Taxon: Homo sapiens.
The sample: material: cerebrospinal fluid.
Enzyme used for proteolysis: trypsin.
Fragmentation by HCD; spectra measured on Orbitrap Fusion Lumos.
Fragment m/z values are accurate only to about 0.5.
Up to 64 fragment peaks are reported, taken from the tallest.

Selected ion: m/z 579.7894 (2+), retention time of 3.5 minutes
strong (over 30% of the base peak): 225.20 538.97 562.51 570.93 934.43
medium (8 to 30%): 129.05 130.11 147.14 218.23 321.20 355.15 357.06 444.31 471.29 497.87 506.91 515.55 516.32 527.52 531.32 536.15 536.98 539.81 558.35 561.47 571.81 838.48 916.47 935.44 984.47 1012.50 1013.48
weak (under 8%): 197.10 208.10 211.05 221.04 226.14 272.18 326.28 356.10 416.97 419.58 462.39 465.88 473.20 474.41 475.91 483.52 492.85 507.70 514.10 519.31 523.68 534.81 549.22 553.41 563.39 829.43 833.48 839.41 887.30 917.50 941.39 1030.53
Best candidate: SHTNRLECAK
Confidence in the match: secure
Could also be: -
PTMs: none
Formula: C46H79N17O16S
Precursor error: +2.7 ppm
Intensity explained: 50%
Protein match: Extracellular matrix protein 1 (ECM1, Q16610)
Protein positions: 225-234
Protein's organism: Homo sapiens
Measured neutral mass: 1157.564 Da
Order not fixed by the main ion series: S1-H2, N4-E7
Assigned peaks: 147.14 = y(1)+, 218.23 = y(2)+, 321.20 = y(3)+, 833.48 = y(7)+, 934.43 = y(8)+, 225.20 = b(2)+, 326.28 = b(3)+, 838.48 = b(7)+, 941.39 = b(8)+, 471.29 = b(8)++, 1012.50 = b(9)+, 506.91 = b(9)++, 129.05 = y(1)-H2O+, 916.47 = y(8)-H2O+, 527.52 = y(9)-H2O++, 208.10 = b(2)-NH3+, 197.10 = a(2)+, 984.47 = a(9)+, 570.93 = precursor-H2O++, 839.41 = b(7)+ isotope, 935.44 = y(8)+ isotope, 1013.48 = b(9)+ isotope